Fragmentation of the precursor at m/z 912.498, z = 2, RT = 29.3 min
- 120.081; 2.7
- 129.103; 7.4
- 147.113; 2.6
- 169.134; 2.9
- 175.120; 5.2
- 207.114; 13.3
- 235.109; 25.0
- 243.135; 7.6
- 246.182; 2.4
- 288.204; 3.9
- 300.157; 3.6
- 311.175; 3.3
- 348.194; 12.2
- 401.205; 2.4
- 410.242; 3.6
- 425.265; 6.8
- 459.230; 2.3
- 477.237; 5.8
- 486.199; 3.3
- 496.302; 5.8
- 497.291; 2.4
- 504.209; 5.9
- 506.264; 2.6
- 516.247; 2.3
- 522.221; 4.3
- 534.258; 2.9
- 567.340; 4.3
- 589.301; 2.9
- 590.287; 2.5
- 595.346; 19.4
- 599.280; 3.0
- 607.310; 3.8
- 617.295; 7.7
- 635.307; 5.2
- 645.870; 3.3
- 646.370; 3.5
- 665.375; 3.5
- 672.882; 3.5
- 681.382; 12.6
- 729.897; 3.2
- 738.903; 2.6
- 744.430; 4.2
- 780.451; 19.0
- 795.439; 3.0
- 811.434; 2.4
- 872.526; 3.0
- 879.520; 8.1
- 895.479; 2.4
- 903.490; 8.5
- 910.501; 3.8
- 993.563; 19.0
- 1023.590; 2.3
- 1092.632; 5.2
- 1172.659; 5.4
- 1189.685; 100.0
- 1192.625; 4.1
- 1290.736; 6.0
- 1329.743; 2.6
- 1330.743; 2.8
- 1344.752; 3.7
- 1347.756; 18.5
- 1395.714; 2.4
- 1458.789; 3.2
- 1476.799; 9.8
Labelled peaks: y1 at 175.120 | y2 at 288.204 | y3 at 425.265 | y4 at 496.302 | y5 at 567.340 | y6 at 681.382 | y7 at 780.451 | y8 at 879.520 | y9 at 993.563 | y10 at 1092.632 | y11 at 1189.685 | y11 2+ at 595.346 | y12 at 1290.736 | y12 2+ at 645.870 | y13 at 1347.756 | y14 at 1476.799 | y14 2+ at 738.903 | y15 2+ at 795.439 | b2 at 235.109 | b3 at 348.194 | b4 at 477.237 | b5 at 534.258 | b6 at 635.307 | y11-NH3 at 1172.659 | y13-H2O at 1329.743 | y13-H2O 2+ at 665.375 | y14-H2O at 1458.789 | y14-H2O 2+ at 729.897 | b4-H2O at 459.230 | b5-H2O at 516.247 | b6-H2O at 617.295 | a2 at 207.114 | a5 at 506.264 | a6 at 607.310 | prec-H2O 2+ at 903.490 | int(IE) at 243.135 | int(IEG) at 300.157 | int(PVN) at 311.175 | int(IEGT) at 401.205 | int(PVNV) at 410.242 | immonium F at 120.081 | y12 2+ 13C at 646.370 | y13-H2O 13C at 1330.743
Top hit: SFIEGTPVNVVNAAHLR, 0.99
Modifications: none
Molecular formula: C81H130N24O24
Theoretical neutral mass: 1822.9690 Da
Matched intensity: 85%
Cleavages seen: 15 of 16
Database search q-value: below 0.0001
Source protein: D-isomer specific 2-hydroxyacid dehydrogenase family protein (DVU_1412, Q72C72)
Position in protein: 307-323
Organism: Nitratidesulfovibrio vulgaris
Precursor neutral mass: 1822.981 Da
Residues whose order the peaks leave open: S1-F2

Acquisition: The study covers Nitratidesulfovibrio vulgaris str. Hildenborough and Methanococcus maripaludis S2. Conditions of this sample: material: whole cells; medium: CCMA medium, anaerobic, 37 °C; time: stationary phase. Cleavage enzyme: trypsin. Spectra were acquired by HCD fragmentation; the instrument was Orbitrap Exploris 480.